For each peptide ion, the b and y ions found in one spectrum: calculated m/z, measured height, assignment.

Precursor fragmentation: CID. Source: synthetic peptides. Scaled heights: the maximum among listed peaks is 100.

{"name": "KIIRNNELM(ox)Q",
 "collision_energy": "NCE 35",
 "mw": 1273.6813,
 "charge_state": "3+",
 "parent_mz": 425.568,
 "m_z": [147.076, 294.112, 407.196, 434.754, 491.296, 564.813, 573.800],
 "int": [14, 6, 2, 4, 21, 100, 8],
 "ion": ["y1", "y2", "y3", "b7^2+", "b8^2+", "b9^2+", "y9^2+"]}

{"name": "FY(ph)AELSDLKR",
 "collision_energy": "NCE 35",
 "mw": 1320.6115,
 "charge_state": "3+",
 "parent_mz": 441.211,
 "m_z": [175.119, 208.653, 266.166, 303.214, 309.682, 366.224, 391.105, 416.298, 430.745, 462.142, 466.264, 531.325, 574.257, 587.779, 591.185, 618.357, 704.269, 731.441, 791.301, 906.328],
 "int": [20, 100, 12, 42, 29, 81, 49, 33, 9, 15, 93, 45, 1, 64, 62, 41, 25, 13, 1, 18],
 "ion": ["y1", "y3^2+", "y4^2+", "y2", "y5^2+", "y6^2+", "b2", "y3", "y7^2+", "b3", "y8^2+", "y4", "b9^2+", "y9^2+", "b4", "y5", "b5", "y6", "b6", "b7"]}

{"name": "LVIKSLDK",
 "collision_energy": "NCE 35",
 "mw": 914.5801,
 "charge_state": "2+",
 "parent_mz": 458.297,
 "m_z": [147.113, 213.160, 262.140, 326.244, 327.731, 352.221, 375.224, 385.245, 401.755, 462.256, 541.371, 590.351, 654.455, 703.435, 769.482, 802.503],
 "int": [6, 25, 6, 4, 2, 30, 5, 2, 39, 4, 1, 24, 4, 100, 19, 6],
 "ion": ["y1", "b2", "y2", "b3", "b6^2+", "y6^2+", "y3", "b7^2+", "y7^2+", "y4", "b5", "y5", "b6", "y6", "b7", "y7"]}

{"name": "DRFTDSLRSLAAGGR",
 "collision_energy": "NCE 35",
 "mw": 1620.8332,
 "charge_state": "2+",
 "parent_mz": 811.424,
 "m_z": [520.251, 631.352, 635.278, 667.347, 675.860, 724.368, 753.910, 787.453, 987.569, 991.496, 1102.596, 1447.729],
 "int": [9, 7, 44, 11, 20, 58, 100, 7, 51, 2, 2, 7],
 "ion": ["b4", "y7", "b5", "b12^2+", "y13^2+", "b14^2+", "y14^2+", "y8", "y10", "b8", "y11", "b14"]}

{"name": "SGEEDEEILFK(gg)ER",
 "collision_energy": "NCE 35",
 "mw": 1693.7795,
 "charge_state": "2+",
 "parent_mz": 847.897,
 "m_z": [274.103, 304.162, 403.146, 518.173, 546.299, 589.314, 647.216, 693.368, 696.320, 711.349, 760.841, 775.870, 776.258, 804.381, 806.452, 889.342, 919.536, 1002.426, 1048.579, 1149.495, 1177.621, 1292.648, 1391.633, 1421.691, 1520.675],
 "int": [2, 12, 3, 8, 69, 2, 5, 100, 11, 10, 2, 2, 16, 8, 100, 32, 38, 30, 23, 22, 13, 11, 10, 1, 7],
 "ion": ["b3", "y2", "b4", "b5", "y3", "y8^2+", "b6", "y4", "b11^2+", "y10^2+", "b12^2+", "y11^2+", "b7", "y12^2+", "y5", "b8", "y6", "b9", "y7", "b10", "y8", "y9", "b11", "y10", "b12"]}

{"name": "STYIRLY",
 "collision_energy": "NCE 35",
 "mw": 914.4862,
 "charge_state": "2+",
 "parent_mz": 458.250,
 "m_z": [182.081, 189.087, 295.165, 352.150, 364.211, 367.713, 414.734, 451.266, 564.350, 621.336, 727.414, 734.420],
 "int": [7, 27, 5, 9, 35, 2, 5, 22, 38, 5, 100, 15],
 "ion": ["y1", "b2", "y2", "b3", "y5^2+", "b6^2+", "y6^2+", "y3", "y4", "b5", "y5", "b6"]}

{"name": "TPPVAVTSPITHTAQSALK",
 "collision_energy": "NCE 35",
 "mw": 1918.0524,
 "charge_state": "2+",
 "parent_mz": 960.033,
 "m_z": [296.160, 331.234, 395.229, 418.266, 466.266, 478.762, 535.304, 546.325, 565.334, 583.830, 601.332, 617.362, 627.346, 666.382, 677.870, 687.375, 718.409, 727.404, 753.414, 762.923, 794.920, 812.457, 830.439, 850.467, 855.468, 860.983, 886.981, 909.510, 1064.599, 1069.600, 1166.653, 1201.658, 1253.685, 1302.705, 1354.733, 1373.742, 1453.801, 1501.801, 1524.838, 1588.833, 1623.906, 1659.870, 1720.959, 1772.954],
 "int": [2, 5, 8, 6, 15, 4, 5, 4, 17, 7, 5, 10, 8, 11, 5, 5, 34, 7, 21, 9, 6, 14, 16, 3, 15, 49, 13, 64, 3, 8, 100, 10, 63, 6, 95, 7, 28, 6, 14, 4, 3, 6, 18, 5],
 "ion": ["b3", "y3", "b4", "y4", "b5", "y9^2+", "y10^2+", "y5", "b6", "y11^2+", "b12^2+", "y6", "y12^2+", "b7", "y13^2+", "b14^2+", "y7", "y14^2+", "b8", "y15^2+", "b16^2+", "y16^2+", "b17^2+", "b9", "y8", "y17^2+", "b18^2+", "y18^2+", "b11", "y10", "y11", "b12", "y12", "b13", "y13", "b14", "y14", "b15", "y15", "b16", "y16", "b17", "y17", "b18"]}

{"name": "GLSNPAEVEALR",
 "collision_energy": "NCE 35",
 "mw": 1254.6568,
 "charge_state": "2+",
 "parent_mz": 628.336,
 "m_z": [258.145, 288.203, 359.240, 372.188, 442.745, 469.241, 488.283, 499.767, 540.278, 543.283, 587.351, 599.825, 669.320, 716.394, 768.389, 787.431, 884.484, 897.431, 968.468, 998.527, 1081.552, 1085.559],
 "int": [3, 8, 11, 11, 27, 3, 24, 24, 4, 19, 30, 34, 4, 11, 7, 14, 100, 5, 3, 11, 8, 9],
 "ion": ["b3", "y2", "y3", "b4", "y8^2+", "b5", "y4", "y9^2+", "b6", "y10^2+", "y5", "y11^2+", "b7", "y6", "b8", "y7", "y8", "b9", "b10", "y9", "b11", "y10"]}

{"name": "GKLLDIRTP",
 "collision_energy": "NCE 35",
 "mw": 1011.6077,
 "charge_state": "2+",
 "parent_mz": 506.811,
 "m_z": [186.124, 217.118, 264.163, 299.208, 373.219, 398.756, 412.292, 414.253, 449.279, 478.300, 486.303, 527.319, 601.330, 640.403, 714.414, 796.504, 827.499, 897.552],
 "int": [44, 15, 3, 23, 18, 10, 30, 8, 26, 30, 87, 52, 89, 8, 100, 10, 93, 16],
 "ion": ["b2", "y2", "b5^2+", "b3", "y3", "b7^2+", "b4", "y7^2+", "b8^2+", "y8^2+", "y4", "b5", "y5", "b6", "y6", "b7", "y7", "b8"]}

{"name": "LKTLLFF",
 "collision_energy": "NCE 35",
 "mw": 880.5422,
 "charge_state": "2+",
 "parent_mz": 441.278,
 "m_z": [166.086, 228.663, 242.186, 313.155, 343.234, 358.739, 426.239, 456.318, 539.323, 569.402, 640.370, 716.471, 768.465],
 "int": [50, 1, 29, 66, 4, 10, 31, 23, 2, 52, 40, 100, 10],
 "ion": ["y1", "b4^2+", "b2", "y2", "b3", "b6^2+", "y3", "b4", "y4", "b5", "y5", "b6", "y6"]}

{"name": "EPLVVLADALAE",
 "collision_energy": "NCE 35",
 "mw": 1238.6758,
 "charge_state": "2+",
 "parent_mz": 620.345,
 "m_z": [219.098, 332.182, 403.219, 439.255, 518.246, 538.324, 589.283, 651.408, 702.367, 722.445, 801.435, 837.472, 908.509, 1013.588, 1021.593, 1092.630],
 "int": [26, 5, 5, 9, 21, 46, 23, 14, 32, 32, 18, 18, 26, 2, 100, 82],
 "ion": ["y2", "y3", "y4", "b4", "y5", "b5", "y6", "b6", "y7", "b7", "y8", "b8", "b9", "y10", "b10", "b11"]}

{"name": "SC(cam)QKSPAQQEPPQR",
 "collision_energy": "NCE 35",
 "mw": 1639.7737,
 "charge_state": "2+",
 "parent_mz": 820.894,
 "m_z": [248.070, 376.129, 400.230, 497.283, 504.223, 525.770, 591.255, 626.326, 633.333, 697.363, 754.384, 759.345, 777.378, 882.443, 887.404, 953.480, 1015.463, 1050.533, 1137.565, 1144.505, 1241.558, 1265.660, 1393.718, 1466.669],
 "int": [4, 9, 6, 82, 9, 2, 33, 7, 7, 6, 9, 5, 1, 9, 3, 2, 4, 100, 69, 44, 2, 9, 1, 4],
 "ion": ["b2", "b3", "y3", "y4", "b4", "y9^2+", "b5", "y5", "y11^2+", "y12^2+", "y6", "b7", "y13^2+", "y7", "b8", "y8", "b9", "y9", "y10", "b10", "b11", "y11", "y12", "b13"]}

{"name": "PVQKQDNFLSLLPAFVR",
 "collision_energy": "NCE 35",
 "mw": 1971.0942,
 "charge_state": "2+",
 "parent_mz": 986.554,
 "m_z": [325.187, 421.256, 453.282, 492.293, 535.785, 581.341, 589.346, 696.367, 702.430, 776.430, 810.410, 815.514, 824.464, 888.494, 902.546, 938.028, 957.479, 1015.630, 1070.563, 1157.595, 1162.698, 1270.679, 1276.741, 1383.763, 1391.768, 1480.816, 1519.827, 1551.853, 1647.922, 1698.921, 1797.990],
 "int": [4, 3, 5, 2, 2, 4, 100, 11, 35, 1, 5, 12, 11, 13, 32, 4, 9, 21, 17, 5, 12, 21, 29, 77, 25, 1, 25, 3, 7, 3, 6],
 "ion": ["b3", "y3", "b4", "y4", "b9^2+", "b5", "y5", "b6", "y6", "b14^2+", "b7", "y7", "y14^2+", "y15^2+", "y8", "y16^2+", "b8", "y9", "b9", "b10", "y10", "b11", "y11", "b12", "y12", "b13", "y13", "b14", "y14", "b15", "b16"]}